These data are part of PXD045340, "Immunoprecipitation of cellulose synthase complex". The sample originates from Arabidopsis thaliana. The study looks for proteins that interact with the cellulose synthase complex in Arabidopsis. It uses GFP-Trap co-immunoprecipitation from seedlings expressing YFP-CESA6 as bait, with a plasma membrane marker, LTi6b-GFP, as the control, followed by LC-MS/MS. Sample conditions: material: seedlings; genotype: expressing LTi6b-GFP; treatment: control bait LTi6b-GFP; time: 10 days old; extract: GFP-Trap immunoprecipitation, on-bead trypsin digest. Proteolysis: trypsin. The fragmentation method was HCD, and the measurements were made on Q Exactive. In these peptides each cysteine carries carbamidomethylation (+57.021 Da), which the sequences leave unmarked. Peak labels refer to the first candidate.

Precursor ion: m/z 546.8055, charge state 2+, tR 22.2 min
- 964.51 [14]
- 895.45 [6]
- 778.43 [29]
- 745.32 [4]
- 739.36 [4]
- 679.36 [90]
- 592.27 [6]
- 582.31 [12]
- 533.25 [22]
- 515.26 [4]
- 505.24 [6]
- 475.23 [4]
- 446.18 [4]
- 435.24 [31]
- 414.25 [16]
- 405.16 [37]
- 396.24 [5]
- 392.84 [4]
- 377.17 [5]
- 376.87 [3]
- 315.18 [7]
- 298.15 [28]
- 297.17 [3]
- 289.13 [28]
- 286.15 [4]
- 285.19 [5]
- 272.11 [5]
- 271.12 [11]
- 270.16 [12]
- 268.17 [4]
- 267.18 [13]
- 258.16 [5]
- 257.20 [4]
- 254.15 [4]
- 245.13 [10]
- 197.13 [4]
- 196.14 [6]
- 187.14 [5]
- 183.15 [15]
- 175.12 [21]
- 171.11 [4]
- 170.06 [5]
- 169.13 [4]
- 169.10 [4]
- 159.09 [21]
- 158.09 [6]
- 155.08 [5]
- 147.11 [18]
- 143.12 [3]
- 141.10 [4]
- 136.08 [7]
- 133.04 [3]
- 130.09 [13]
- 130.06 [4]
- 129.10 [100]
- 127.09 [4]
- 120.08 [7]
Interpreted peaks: 147.11 -> y1; 435.24 -> y3; 582.31 -> y4; 679.36 -> y5; 778.43 -> y6; 964.51 -> y7; 315.18 -> b2; 414.25 -> b3; 129.10 -> y1-H2O; 130.09 -> y1-NH3; 257.20 -> y2-H2O; 297.17 -> b2-H2O; 298.15 -> b2-NH3; 396.24 -> b3-H2O; 169.13 -> internal VP-CO; 197.13 -> internal VP; 245.13 -> internal PF; 289.13 -> internal CK; 405.16 -> internal PFC; 533.25 -> internal PFCK; 120.08 -> Imm-F; 133.04 -> Imm-C(cam); 159.09 -> Imm-W
Ranked matches:
1. KWVPFCKK	confident
Molecular formula: C53H81N13O10S; Intensity explained: 71%; Backbone bonds with an ion: 6 of 7; Order not fixed by the main ion series: C6-K7